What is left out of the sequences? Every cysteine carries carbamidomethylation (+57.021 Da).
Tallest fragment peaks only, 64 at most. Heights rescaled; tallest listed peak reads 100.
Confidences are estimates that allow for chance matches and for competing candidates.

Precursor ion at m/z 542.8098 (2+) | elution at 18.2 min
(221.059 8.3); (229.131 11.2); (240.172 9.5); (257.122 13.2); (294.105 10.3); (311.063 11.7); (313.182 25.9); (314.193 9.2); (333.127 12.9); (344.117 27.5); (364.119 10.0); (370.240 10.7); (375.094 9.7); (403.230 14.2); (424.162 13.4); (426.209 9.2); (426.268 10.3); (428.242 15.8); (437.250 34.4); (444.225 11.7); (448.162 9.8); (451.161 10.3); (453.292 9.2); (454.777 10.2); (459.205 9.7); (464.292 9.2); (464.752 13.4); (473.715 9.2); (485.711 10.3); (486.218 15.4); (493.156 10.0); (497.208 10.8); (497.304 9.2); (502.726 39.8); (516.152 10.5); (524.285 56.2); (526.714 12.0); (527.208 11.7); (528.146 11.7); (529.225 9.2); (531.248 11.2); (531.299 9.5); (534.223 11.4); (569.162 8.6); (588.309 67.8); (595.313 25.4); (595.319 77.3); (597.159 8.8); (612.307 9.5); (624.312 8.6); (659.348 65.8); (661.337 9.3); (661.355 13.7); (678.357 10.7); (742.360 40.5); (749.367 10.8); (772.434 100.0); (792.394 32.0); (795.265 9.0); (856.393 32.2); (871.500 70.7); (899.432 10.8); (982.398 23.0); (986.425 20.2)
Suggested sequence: NVVLAGQGGAAK (very likely)
Mass error: +1.3 ppm
Share of listed intensity explained: 30%
Bonds covered: 5 of 11
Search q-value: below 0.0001
Observed mass: 1083.605 Da
Order taken from the database: N1-V2, G6-Q7, G8-K12
Ions assigned: 772.434 = y9, 871.500 = y10, 588.309 = y7, 659.348 = y8, 313.182 = b3, 403.230 = y5, 257.122 = internal AGQ, 426.268 = b4, 497.304 = b5

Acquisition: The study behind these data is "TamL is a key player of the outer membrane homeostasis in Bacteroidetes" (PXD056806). This one is from Flavobacterium johnsoniae. Digestion protease: trypsin. Mass spectrometer used: timsTOF Pro.